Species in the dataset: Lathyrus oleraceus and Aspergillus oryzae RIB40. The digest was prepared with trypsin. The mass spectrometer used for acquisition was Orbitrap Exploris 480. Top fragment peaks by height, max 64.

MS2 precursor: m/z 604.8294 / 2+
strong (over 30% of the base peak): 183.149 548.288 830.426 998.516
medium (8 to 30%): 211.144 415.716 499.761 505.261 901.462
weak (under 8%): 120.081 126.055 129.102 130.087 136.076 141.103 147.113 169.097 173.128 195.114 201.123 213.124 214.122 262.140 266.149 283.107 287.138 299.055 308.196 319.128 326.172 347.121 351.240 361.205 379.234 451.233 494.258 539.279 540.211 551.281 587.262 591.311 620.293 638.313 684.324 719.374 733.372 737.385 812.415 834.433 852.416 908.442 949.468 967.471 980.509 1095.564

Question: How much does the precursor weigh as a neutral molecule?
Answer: Subtract 1.00728 from the m/z and multiply the result by 2: 1207.644 Da.

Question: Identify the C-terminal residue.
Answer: That is lysine (K).

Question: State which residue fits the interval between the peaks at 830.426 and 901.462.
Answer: A gap of 71.036 fits alanine (A), residue mass 71.037.

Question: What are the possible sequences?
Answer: LPPAPIDGSVDK (prob. 99%)

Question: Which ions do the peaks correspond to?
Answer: y1+ (147.113), y2+ (262.140), y3+ (361.205), y5+ (505.261), y6+ (620.293), y7+ (733.372), y8+ (830.426), y8++ (415.716), y9+ (901.462), y9++ (451.233), y10+ (998.516), y10++ (499.761), y11+ (1095.564), y11++ (548.288), b2+ (211.144), b3+ (308.196), b4+ (379.234), y1-H2O+ (129.102), y1-NH3+ (130.087), y8-H2O+ (812.415), y10-H2O+ (980.509), y11-H2O++ (539.279), a2+ (183.149), a4+ (351.240), int. PA-CO (141.103), int. PA (169.097), int. PP (195.114), int. PPA (266.149), int. PID (326.172), int. PAPID (494.258), int. PAPIDG (551.281), int. PPAPID (591.311)

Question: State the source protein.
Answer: inorganic diphosphatase (AO090005001437, Q2UQ06, Aspergillus oryzae), residues 174 to 185.

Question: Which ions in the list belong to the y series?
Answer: y1, y2, y3, y5, y6, y7, y8, y9, y10 and y11.